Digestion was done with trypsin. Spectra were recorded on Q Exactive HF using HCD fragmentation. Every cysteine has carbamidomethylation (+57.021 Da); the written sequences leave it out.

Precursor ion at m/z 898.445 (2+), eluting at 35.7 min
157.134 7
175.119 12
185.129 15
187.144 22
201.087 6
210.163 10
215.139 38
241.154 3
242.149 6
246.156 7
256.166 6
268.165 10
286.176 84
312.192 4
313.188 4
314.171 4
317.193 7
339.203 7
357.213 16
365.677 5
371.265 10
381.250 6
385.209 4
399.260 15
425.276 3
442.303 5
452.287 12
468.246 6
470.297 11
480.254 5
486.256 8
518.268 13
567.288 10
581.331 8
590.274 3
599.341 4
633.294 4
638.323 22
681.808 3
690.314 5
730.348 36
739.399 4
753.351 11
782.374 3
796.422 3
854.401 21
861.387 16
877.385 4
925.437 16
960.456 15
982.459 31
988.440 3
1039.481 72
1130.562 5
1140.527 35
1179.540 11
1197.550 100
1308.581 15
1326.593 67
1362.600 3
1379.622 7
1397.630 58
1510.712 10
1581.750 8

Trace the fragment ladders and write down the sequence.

Precursor at m/z 898.445 and 2+, hence neutral mass 1794.875 Da.

We read the y series from the C-terminus, starting from water plus a proton (19.018):
y1 175.119: +156.101 = R
y2 246.156: +71.037 = A
y3 317.193: +71.037 = A
y4 480.254: +163.061 = Y
y5 567.288: +87.034 = S
y6 638.323: +71.035 = A
y7 753.351: +115.028 = D
y8 854.401: +101.050 = T
y9 925.437: +71.036 = A
y10 982.459: +57.022 = G
y11 1039.481: +57.022 = G
y12 1140.527: +101.046 = T
y13 1197.550: +57.023 = G
y14 1326.593: +129.043 = E
y15 1397.630: +71.037 = A
y16 1510.712: +113.082 = L/I
y17 1581.750: +71.038 = A
Last y -> MH+ (whole peptide): 214.13 = a gap, perhaps L/I + T

In the b series, reading runs from the N-terminus and begins at a proton (1.007):
b2 215.139: +214.132 = a gap, perhaps L/I + T
b3 286.176: +71.037 = A
b4 399.260: +113.084 = L/I
b5 470.297: +71.037 = A
b6 599.341: +129.044 = E

Together the steps give [gap 214.132]ALAEGTGGATDASYAAR, with each open stretch written as its mass. L stands for leucine or isoleucine, which have the same mass.

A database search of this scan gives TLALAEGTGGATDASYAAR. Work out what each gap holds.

214.132: TL, 214.132 by calculation
Its calculated mass is 1794.875 Da, and the precursor gives 1794.875.

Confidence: very strong, 99%
Ions assigned: 157.134 internal-LA-CO; 175.119 y1+; 185.129 internal-LA; 187.144 a2+; 201.087 internal-AE; 215.139 b2+; 246.156 y2+; 256.166 internal-ALA; 268.165 b3-H2O+; 286.176 b3+; 314.171 internal-LAE; 317.193 y3+; 371.265 a4+; 381.250 b4-H2O+; 385.209 internal-ALAE; 399.260 b4+; 442.303 a5+; 452.287 b5-H2O+; 470.297 b5+; 480.254 y4+; 567.288 y5+; 581.331 b6-H2O+; 590.274 y13-H2O++; 599.341 b6+; 638.323 y6+; 690.314 y15-H2O++; 739.399 b8-H2O+; 753.351 y7+; 782.374 y17-H2O++; 796.422 b9-H2O+; 854.401 y8+; 925.437 y9+; 982.459 y10+; 1039.481 y11+; 1140.527 y12+; 1179.540 y13-H2O+; 1197.550 y13+; 1308.581 y14-H2O+; 1326.593 y14+; 1379.622 y15-H2O+; 1397.630 y15+; 1510.712 y16+; 1581.750 y17+